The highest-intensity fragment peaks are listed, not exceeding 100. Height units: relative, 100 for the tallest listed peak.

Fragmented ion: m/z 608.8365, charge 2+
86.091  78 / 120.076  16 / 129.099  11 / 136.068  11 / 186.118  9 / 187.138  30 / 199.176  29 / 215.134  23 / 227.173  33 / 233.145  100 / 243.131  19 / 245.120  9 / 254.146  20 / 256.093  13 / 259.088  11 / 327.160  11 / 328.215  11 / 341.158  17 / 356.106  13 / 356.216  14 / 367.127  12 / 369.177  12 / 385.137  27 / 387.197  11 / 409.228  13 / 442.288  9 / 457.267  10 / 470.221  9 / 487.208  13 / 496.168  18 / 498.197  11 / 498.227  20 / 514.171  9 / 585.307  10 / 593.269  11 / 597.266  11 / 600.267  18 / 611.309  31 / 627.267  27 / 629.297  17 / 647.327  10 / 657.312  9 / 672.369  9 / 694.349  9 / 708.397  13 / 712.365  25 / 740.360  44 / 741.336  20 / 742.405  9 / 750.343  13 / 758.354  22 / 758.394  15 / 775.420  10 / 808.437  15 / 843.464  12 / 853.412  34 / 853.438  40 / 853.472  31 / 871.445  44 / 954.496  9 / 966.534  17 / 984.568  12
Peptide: LLEEDGTIITL 99%
Modifications: none; Elemental formula: C54H93N11O20; Theoretical neutral mass: 1215.6598 Da; Share of listed intensity explained: 30%; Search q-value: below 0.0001; From protein: Partitioning defective 6 homolog beta (PARD6B, Q9BYG5); Position in protein: 362-372; Species: Homo sapiens; Order not fixed by the main ion series: E4-G6, T10-L11
Interpreted peaks:
ion	m/z
y2	233.145
b2	227.173
b3	356.216
b6	657.312
b7	758.354
b8	871.445
y2-H2O	215.134
b7-H2O	740.360
b8-H2O	853.438
a2	199.176

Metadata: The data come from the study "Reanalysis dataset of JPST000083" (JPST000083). Organism: Homo sapiens. Recorded for this sample: strain: 414C2 induced pluripotent stem cell line; material: cells. Proteins were proteolysed with trypsin. Acquisition instrument: TripleTOF 5600.